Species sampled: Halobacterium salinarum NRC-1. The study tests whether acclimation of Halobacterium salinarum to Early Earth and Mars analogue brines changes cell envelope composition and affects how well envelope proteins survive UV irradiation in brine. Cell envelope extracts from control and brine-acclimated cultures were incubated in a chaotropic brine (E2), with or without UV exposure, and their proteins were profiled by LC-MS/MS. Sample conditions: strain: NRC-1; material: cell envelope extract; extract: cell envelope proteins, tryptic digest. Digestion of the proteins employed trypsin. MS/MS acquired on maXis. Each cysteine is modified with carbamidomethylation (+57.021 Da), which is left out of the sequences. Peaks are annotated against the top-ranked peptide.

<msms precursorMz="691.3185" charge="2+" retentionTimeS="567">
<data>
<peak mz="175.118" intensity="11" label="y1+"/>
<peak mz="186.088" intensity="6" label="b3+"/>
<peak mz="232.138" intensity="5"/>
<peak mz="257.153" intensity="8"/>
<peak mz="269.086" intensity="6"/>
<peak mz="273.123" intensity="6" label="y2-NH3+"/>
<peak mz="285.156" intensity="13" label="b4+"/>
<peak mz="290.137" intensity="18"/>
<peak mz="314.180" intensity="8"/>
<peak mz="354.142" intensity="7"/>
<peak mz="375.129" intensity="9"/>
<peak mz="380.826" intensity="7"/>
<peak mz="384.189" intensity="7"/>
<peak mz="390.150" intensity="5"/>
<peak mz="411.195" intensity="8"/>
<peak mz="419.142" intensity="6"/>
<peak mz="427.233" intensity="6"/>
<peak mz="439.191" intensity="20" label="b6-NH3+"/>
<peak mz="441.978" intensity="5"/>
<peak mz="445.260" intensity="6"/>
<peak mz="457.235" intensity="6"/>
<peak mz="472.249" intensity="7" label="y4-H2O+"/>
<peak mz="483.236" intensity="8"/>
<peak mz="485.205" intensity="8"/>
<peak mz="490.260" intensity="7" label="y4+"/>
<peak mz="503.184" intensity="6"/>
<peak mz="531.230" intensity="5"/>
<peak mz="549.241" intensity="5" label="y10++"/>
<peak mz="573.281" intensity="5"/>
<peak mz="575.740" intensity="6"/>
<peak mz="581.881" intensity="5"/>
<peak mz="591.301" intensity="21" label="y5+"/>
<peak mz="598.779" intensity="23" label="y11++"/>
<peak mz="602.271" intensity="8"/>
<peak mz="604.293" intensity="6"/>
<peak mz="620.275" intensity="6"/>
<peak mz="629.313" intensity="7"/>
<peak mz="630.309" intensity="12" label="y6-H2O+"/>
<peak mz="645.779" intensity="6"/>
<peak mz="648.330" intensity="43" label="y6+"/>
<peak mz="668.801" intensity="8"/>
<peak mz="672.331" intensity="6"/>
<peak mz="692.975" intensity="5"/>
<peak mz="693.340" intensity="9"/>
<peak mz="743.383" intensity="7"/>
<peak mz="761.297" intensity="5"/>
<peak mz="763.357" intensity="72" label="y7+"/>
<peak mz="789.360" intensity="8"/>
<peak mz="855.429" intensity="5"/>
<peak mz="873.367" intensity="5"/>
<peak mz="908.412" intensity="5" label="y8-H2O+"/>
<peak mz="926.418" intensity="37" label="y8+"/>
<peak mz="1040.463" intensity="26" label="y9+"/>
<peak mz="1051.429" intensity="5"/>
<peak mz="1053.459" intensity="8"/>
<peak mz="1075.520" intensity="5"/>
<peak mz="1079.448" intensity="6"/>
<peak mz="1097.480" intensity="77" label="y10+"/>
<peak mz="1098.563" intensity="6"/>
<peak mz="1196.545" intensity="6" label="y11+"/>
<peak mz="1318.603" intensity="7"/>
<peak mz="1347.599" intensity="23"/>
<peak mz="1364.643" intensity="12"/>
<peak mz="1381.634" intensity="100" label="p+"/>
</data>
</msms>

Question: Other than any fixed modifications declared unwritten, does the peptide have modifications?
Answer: No modification to report.

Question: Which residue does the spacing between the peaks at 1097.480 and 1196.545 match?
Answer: For a gap of 99.065, the match is valine (V), with residue mass 99.068.

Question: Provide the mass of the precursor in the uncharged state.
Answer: It comes to 1380.622 Da, via (m/z − 1.00728) × 2.

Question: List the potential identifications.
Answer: GGAVGNYDGTTVDR [99%]

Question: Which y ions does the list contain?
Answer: y1, y4, y5, y6, y7, y8, y9, y10 and y11.